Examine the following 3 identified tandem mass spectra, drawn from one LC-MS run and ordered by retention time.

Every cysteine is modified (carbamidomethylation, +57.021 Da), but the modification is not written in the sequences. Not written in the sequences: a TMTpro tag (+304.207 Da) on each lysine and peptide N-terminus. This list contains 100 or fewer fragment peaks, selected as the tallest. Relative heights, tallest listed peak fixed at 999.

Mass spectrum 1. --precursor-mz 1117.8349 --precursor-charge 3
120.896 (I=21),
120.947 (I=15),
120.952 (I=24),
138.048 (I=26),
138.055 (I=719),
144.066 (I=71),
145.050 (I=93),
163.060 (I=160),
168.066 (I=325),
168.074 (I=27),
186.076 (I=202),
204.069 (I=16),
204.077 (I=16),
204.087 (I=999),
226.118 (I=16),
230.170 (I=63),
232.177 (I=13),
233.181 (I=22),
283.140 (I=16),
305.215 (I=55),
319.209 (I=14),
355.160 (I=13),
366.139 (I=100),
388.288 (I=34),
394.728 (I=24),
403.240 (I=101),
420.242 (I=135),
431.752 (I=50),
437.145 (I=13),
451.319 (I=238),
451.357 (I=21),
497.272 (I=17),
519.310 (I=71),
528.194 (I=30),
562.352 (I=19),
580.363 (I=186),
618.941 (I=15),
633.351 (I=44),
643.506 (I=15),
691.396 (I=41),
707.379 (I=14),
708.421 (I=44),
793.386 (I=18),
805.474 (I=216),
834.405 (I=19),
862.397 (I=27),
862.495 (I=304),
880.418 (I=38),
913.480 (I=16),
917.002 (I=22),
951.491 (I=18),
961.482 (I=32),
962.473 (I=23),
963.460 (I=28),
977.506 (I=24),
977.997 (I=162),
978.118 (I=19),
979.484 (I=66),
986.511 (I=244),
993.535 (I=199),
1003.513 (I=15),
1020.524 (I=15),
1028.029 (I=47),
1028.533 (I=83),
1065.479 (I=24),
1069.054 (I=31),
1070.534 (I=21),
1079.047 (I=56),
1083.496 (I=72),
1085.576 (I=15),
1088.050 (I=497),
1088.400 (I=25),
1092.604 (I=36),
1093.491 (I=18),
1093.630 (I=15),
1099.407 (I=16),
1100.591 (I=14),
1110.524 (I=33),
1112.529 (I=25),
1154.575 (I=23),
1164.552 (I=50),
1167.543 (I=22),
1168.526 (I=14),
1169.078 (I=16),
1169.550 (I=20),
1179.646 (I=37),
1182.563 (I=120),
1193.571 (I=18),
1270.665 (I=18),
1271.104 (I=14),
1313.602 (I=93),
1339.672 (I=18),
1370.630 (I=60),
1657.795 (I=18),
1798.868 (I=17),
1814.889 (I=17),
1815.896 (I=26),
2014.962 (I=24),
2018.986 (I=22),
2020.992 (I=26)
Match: DVN[+1378.4757]CSVMGPQEK at M+1
Match confidence: 90%
Assignments: HexNAc fragment oxonium 138.06 | HexNAc fragment oxonium 144.07 | HexNAc-2H2O oxonium 168.07 | HexNAc-H2O oxonium 186.08 | HexNAc oxonium 204.09 | PQ internal 226.12 | GPQ internal 283.14 | cleaved tag 305.22 | PQE internal 355.16 | HexHexNAc oxonium 366.14 | y4-NH3^2 394.73 | y4^2 403.24 | b1 420.24 | y5^2 431.75 | y1 451.32 | y6^2 497.27 | b2 519.31 | Hex2HexNAc oxonium 528.19 | y2-H2O 562.35 | y2 580.36 | b3 633.35 | y3-NH3 691.40 | y3 708.42 | b4 793.39 | y4 805.47 | b5-H2O 862.40 | y5 862.50 | b5 880.42 | a6 951.49 | b6-H2O 961.48 | b6 979.48 | Y0^2 986.51 | y6 993.54 | Y1^2 1088.05 | y7 1092.60 | b7-NH3 1093.49 | b7 1110.52 | b8 1167.54 | y8 1179.65 | y9 1339.67

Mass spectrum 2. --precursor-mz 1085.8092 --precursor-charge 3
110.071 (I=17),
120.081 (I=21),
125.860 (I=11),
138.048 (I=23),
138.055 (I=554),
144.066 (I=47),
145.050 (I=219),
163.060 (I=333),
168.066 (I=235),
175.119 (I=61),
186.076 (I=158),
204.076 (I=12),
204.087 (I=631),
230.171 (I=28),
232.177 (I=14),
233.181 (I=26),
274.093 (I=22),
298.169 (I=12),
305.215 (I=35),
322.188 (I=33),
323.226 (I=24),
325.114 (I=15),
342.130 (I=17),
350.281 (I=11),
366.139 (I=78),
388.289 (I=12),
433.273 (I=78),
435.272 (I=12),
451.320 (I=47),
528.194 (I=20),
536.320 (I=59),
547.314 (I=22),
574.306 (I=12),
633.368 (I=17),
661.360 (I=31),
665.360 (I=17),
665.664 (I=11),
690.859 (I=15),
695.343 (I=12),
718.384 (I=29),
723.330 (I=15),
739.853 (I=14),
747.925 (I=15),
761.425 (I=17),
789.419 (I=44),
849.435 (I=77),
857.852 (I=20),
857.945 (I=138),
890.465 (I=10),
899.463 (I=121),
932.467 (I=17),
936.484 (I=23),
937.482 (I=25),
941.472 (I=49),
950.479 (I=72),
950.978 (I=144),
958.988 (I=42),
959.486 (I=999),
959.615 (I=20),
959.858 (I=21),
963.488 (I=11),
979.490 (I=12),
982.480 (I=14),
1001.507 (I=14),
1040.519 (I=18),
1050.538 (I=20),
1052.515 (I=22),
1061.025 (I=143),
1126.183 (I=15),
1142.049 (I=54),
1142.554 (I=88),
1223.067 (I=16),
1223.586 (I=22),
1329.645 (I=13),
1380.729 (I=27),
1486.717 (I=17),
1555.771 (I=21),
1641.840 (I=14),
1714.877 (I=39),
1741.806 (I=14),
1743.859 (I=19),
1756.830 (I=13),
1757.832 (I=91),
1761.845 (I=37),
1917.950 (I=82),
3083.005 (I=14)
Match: QNNGAFN[+1540.5285]ETLFR
Match confidence: 90%
Assignments: Imm-F 120.08 | HexNAc fragment oxonium 138.06 | HexNAc fragment oxonium 144.07 | HexNAc-2H2O oxonium 168.07 | y1 175.12 | HexNAc-H2O oxonium 186.08 | HexNAc oxonium 204.09 | cleaved tag 305.22 | y2 322.19 | HexHexNAc oxonium 366.14 | b1 433.27 | y3 435.27 | Hex2HexNAc oxonium 528.19 | y4 536.32 | b2 547.31 | a3 633.37 | b3 661.36 | y5 665.36 | b4 718.38 | a5 761.43 | b5 789.42 | Y0^2 857.95 | b6 936.48 | b6 isotope 937.48 | Y1^2 959.49 | b7 1050.54 | Y2^2 1061.03 | Y3^2 1142.05 | Y3^2 isotope 1142.55 | Y0 1714.88 | Y1 1917.95

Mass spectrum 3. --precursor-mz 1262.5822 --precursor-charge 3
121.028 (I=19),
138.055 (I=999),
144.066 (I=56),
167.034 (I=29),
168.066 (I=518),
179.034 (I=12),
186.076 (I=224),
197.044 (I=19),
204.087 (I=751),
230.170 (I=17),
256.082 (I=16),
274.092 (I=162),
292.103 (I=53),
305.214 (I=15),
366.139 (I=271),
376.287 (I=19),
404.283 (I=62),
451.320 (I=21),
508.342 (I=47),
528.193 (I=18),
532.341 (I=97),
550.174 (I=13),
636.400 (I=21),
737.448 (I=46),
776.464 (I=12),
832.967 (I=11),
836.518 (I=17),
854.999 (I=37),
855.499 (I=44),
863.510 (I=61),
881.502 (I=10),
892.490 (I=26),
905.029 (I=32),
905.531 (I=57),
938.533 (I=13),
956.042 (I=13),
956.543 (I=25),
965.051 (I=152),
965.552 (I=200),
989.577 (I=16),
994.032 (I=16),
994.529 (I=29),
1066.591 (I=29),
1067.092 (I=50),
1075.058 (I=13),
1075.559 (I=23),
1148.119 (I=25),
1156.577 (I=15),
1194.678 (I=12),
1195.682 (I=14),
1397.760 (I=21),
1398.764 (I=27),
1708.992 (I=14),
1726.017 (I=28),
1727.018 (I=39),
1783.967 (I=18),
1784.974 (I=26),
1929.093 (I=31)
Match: VQPFNVTQGK carrying about 2060 Da of N-glycan of unsettled composition
Match confidence: 90%
Assignments: HexNAc fragment oxonium 138.06 | HexNAc fragment oxonium 144.07 | HexNAc-2H2O oxonium 168.07 | HexNAc-H2O oxonium 186.08 | HexNAc oxonium 204.09 | NeuAc-H2O oxonium 274.09 | NeuAc oxonium 292.10 | cleaved tag 305.21 | HexHexNAc oxonium 366.14 | a1 376.29 | b1 404.28 | y1 451.32 | y2 508.34 | Hex2HexNAc oxonium 528.19 | b2 532.34 | y3 636.40 | y4 737.45 | b4 776.46 | y5 836.52 | Y0^2 863.51 | Y1^2 965.05 | Y1^2 isotope 965.55 | b6 989.58 | Y2^2 1066.59 | Y2^2 isotope 1067.09 | y8 1194.68 | y8 isotope 1195.68 | Y0 1726.02 | Y0 isotope 1727.02 | Y1 1929.09

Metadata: The sample comes from Homo sapiens. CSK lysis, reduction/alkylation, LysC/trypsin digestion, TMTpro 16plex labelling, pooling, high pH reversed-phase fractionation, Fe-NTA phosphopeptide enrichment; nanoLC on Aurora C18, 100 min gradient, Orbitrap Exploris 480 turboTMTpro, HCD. Conditions of this sample: strain: HEC-50B; material: cells; time: 12 days culture; extract: phosphopeptides (Fe-NTA enrichment); mixed conditions: wild type and MAPK14 knockout, 2D monolayer and 3D spheroid; fraction: 3. Cleaved with trypsin. For these measurements the instrument was Orbitrap Exploris 480 and fragmentation was done by HCD.